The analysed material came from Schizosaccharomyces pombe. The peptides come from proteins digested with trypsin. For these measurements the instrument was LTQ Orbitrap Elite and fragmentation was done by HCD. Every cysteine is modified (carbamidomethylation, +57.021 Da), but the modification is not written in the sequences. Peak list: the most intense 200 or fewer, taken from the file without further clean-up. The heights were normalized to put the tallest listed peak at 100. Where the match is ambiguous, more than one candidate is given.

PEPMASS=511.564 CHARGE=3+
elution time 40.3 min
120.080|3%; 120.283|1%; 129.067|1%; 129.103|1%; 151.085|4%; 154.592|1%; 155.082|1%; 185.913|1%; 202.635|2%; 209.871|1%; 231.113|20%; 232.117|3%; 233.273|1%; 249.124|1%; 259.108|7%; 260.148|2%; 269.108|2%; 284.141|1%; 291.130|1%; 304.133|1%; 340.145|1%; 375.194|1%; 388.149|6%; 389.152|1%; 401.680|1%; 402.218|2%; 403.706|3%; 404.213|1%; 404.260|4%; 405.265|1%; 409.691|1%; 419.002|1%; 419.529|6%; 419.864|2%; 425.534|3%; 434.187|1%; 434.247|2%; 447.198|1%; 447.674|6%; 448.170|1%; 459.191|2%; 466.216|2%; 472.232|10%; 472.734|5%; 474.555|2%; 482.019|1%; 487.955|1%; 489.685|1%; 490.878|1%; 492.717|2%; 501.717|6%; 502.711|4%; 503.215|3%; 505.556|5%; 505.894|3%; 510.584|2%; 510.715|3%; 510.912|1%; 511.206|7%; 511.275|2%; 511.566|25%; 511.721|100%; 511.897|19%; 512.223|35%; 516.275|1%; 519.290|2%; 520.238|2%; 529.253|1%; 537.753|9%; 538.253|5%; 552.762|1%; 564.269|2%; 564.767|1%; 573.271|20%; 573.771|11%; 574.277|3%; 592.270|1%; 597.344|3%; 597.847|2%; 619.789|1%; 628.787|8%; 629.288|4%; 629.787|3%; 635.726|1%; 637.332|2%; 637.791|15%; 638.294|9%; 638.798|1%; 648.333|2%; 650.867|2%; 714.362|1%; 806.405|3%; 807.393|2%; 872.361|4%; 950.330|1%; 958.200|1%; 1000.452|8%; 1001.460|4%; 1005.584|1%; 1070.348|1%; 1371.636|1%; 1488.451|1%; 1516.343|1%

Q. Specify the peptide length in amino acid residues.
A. A total of 13 residues.

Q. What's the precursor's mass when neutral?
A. A neutral mass of 1531.670 Da follows from (m/z − 1.00728) × 3.

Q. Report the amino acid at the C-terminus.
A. That is lysine (K).

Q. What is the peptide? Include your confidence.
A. (pyro)-QFEAMHGTEDTRK (0.99)

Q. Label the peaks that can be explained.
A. 120.080 Imm-F, 129.103 y1-H2O, 202.635 y3++, 231.113 a2, 232.117 a2 13C, 259.108 b2, 260.148 y4++, 269.108 int(MH), 340.145 int(AMH), 375.194 y6++, 388.149 b3, 389.152 b3 13C, 403.706 y7++, 404.260 y3, 405.265 y3 13C, 425.534 y11+++, 459.191 b4, 472.232 y8++, 472.734 y8++ 13C, 474.555 y12+++, 505.556 prec-H2O+++, 505.894 prec-H2O+++ 13C, 511.566 prec+++, 511.897 prec+++ 13C, 519.290 y4, 537.753 y9++, 538.253 y9++ 13C, 564.269 y10-H2O++, 564.767 y10-H2O++ 13C, 573.271 y10++, 573.771 y10++ 13C, 574.277 y10++ 13C2, 628.787 y11-H2O++, 629.288 y11-H2O++ 13C, 629.787 y11-H2O++ 13C2, 637.791 y11++, 638.294 y11++ 13C, 638.798 y11++ 13C2, 648.333 y5, 806.405 y7